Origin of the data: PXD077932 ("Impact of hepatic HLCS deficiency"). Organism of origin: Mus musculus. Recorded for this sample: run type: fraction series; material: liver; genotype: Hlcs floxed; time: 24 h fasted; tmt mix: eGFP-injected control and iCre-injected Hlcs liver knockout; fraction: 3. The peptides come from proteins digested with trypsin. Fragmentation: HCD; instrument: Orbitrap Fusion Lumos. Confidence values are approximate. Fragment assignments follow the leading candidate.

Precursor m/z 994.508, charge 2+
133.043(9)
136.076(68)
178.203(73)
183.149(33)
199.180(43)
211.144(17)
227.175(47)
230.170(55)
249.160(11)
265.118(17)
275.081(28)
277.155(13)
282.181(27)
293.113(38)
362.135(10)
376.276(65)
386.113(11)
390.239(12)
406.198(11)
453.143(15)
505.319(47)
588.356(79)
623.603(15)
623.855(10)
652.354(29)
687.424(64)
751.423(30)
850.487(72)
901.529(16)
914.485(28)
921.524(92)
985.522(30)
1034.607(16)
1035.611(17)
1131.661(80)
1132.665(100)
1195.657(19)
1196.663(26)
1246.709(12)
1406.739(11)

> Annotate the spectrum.
133.043: immonium C(cam) | 136.076: immonium Y | 199.180: a2 | 227.175: b2 | 230.170: cleaved tag | 282.181: int PIA | 376.276: y1 | 390.239: b3 | 406.198: int LYE | 453.143: int YEC[+57.0215] | 505.319: y2 | 588.356: y3-64 | 652.354: y3 | 687.424: y4-64 | 751.423: y4 | 850.487: y5-64 | 914.485: y5 | 921.524: y6-64 | 985.522: y6 | 1034.607: y7-64 | 1035.611: y7-64 13C | 1131.661: y8-64 | 1132.665: y8-64 13C | 1195.657: y8 | 1196.663: y8 13C

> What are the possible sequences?
#1 LLYEC[+57.0215]NPIAYVM[+15.9949]EK[+229.1629] 99%

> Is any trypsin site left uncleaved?
It has none.

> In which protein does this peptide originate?
Fructose-1,6-bisphosphatase 1 (Fbp1, Q9QXD6), residues 278 to 291; it is shared, with other genes numbering 1.